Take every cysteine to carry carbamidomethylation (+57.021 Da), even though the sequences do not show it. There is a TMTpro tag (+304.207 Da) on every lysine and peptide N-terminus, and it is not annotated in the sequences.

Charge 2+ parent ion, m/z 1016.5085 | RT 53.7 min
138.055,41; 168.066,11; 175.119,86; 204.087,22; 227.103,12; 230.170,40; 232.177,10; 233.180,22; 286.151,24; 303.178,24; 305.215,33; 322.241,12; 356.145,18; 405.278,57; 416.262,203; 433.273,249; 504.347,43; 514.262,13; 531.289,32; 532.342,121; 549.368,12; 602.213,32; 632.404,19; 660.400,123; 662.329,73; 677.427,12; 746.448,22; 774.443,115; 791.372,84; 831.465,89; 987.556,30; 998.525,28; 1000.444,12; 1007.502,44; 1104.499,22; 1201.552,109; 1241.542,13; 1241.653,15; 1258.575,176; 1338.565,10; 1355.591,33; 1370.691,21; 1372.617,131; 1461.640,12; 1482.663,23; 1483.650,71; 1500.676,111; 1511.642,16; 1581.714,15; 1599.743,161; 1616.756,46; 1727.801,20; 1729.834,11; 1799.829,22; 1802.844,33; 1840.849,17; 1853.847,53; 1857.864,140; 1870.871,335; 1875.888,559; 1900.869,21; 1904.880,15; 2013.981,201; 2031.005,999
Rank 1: QVQNGPSPEEMDIQR
ID confidence: 0.99
Modified residues: only the fixed ones
Elemental formula: C78[13C]7H139N23[15N]2O30S
Calculated mass: 2031.0016 Da
Fragment assignments:
433.273  b1
416.262  y3
1258.575  y11
1599.743  y14
1372.617  y12
660.400  b3
532.342  b2
774.443  b4
1500.676  y13
1201.552  y10
831.465  b5
175.119  y1
791.372  y6
662.329  y5
1483.650  y13-NH3
405.278  a1
1616.756  b12
1007.502  precursor-H2O^2+
504.347  a2
1355.591  y12-NH3
305.215  tag ion
602.213  PEEMD internal
531.289  y4
998.525  b7-NH3
286.151  y2-NH3
303.178  y2
1482.663  y13-H2O
1104.499  y9
746.448  a4
1370.691  b10
632.404  a3
356.145  PEE internal
1241.653  b9
514.262  y4-NH3
1241.542  y11-NH3
227.103  PE internal
1000.444  y8-NH3
1729.834  b13

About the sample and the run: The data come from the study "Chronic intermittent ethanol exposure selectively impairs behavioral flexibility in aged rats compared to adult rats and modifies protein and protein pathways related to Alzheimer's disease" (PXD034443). The sample was obtained from Rattus norvegicus. Sample details: material: hippocampus; time: young adult (8 weeks old at start); tmt mix: ethanol gavage and water gavage rats; fraction: 9. The proteins were cleaved with trypsin. The data come from Q Exactive HF.